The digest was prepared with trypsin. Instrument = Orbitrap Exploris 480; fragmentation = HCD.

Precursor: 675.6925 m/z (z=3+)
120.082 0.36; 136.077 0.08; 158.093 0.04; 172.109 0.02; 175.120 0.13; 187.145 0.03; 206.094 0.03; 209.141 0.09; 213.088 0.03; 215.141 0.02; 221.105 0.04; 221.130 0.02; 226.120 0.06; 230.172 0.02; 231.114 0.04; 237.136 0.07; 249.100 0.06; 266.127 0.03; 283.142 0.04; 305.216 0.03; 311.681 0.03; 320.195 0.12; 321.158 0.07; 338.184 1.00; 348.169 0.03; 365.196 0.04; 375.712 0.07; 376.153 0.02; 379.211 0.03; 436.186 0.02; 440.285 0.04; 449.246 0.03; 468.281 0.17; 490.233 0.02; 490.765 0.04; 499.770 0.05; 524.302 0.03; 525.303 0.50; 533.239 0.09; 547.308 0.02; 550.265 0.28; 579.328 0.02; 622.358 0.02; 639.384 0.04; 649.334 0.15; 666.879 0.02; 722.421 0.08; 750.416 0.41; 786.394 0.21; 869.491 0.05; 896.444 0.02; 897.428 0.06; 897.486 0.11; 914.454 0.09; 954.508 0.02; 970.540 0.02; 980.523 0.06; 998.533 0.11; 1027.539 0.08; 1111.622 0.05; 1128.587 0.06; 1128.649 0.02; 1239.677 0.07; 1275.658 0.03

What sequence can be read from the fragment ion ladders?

The precursor's neutral mass is 2024.056 Da, given m/z 675.6925 and charge 3+.

y series (read from the C-terminus; start 19.018, water plus a proton):
y1 175.120: +156.102 = R
y2 338.184: +163.064 = Y
y4 550.265: +212.081 = a gap, perhaps D + P
y5 649.334: +99.069 = V
y6 786.394: +137.060 = H
y7 914.454: +128.060 = Q
y8 1027.539: +113.085 = L/I
y9 1128.587: +101.048 = T
y10 1275.658: +147.071 = F
From the last y ion to the intact peptide (MH+): 749.40 = an unassigned stretch

b ladder from the N-terminus, baseline proton = 1.007:
b1 468.281: +467.274 = Y with the terminal +304.21
b2 525.303: +57.022 = G
b3 622.358: +97.055 = P
b4 750.416: +128.058 = Q
b5 897.486: +147.070 = F
b6 998.533: +101.047 = T
b7 1111.622: +113.089 = L/I
b8 1239.677: +128.055 = Q

Putting the steps together: [+304.2071]-YGPQFTLQHV[212.081]YR. This is not a full sequence. Leu and Ile weigh the same, so both are written L.

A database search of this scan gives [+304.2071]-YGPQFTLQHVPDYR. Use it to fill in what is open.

- PD: calculated 212.080, observed 212.081
The whole peptide comes to 2024.044 Da, against 2024.056 measured.

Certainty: confident, 99%
Peaks accounted for: imm(F) (120.082), imm(Y) (136.077), y1-NH3 (158.093), y1 (175.120), int(TL-CO) (187.145), int(HV-CO) (209.141), int(PD) (213.088), int(TL) (215.141), int(PQ) (226.120), int(HV) (237.136), int(QH) (266.127), int(GPQ) (283.142), cleaved tag (305.216), y2-NH3 (321.158), y2 (338.184), int(QHV) (365.196), int(PDY) (376.153), int(LQH) (379.211), y3-NH3 (436.186), a1 (440.285), b1 (468.281), b2 (525.303), y4-NH3 (533.239), y4 (550.265), b3 (622.358), y5 (649.334), a4 (722.421), b4 (750.416), y6 (786.394), a5 (869.491), y7-H2O (896.444), y7-NH3 (897.428), b5 (897.486), y7 (914.454), a6 (970.540), b6-H2O (980.523), b6 (998.533), y8 (1027.539), b7 (1111.622), y9 (1128.587), b8 (1239.677), y10 (1275.658)